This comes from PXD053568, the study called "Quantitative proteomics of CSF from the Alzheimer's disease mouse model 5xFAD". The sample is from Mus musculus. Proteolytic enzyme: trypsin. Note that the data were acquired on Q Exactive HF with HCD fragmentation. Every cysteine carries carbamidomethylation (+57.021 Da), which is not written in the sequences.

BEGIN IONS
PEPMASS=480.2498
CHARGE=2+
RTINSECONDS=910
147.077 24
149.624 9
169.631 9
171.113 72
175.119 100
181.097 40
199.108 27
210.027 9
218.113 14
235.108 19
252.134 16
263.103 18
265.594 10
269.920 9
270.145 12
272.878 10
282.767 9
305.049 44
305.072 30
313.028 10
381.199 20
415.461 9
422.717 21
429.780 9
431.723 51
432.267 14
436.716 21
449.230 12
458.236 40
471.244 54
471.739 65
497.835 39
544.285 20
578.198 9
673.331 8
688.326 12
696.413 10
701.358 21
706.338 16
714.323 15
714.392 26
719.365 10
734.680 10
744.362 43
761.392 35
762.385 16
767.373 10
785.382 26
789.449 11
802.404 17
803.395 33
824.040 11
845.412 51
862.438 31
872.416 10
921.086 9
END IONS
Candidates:
#1 PTAEETRR: 0.95
Chemical formula: C38H66N14O15; Calculated mass: 958.4832 Da; Precursor error: +1.9 ppm; Share of listed intensity explained: 55%; From protein: Alpha-2-antiplasmin (Serpinf2, Q61247); Position in protein: 74-81; Species: Mus musculus; Specificity: one end was not made by the enzyme; Residues the ladder does not order: T6-R7
Annotated peaks:
171.113 → a_2
175.119 → y_1
181.097 → b_2-H2O
199.108 → b_2
252.134 → b_3-H2O
270.145 → b_3
381.199 → y_6++
422.717 → y_7-H2O++
431.723 → y_7++
432.267 → y_3
471.244 → parent-H2O++
471.739 → parent-NH3++
544.285 → y_4-NH3
673.331 → y_5-NH3
744.362 → y_6-NH3
761.392 → y_6
767.373 → b_7-H2O
785.382 → b_7
845.412 → y_7-NH3
862.438 → y_7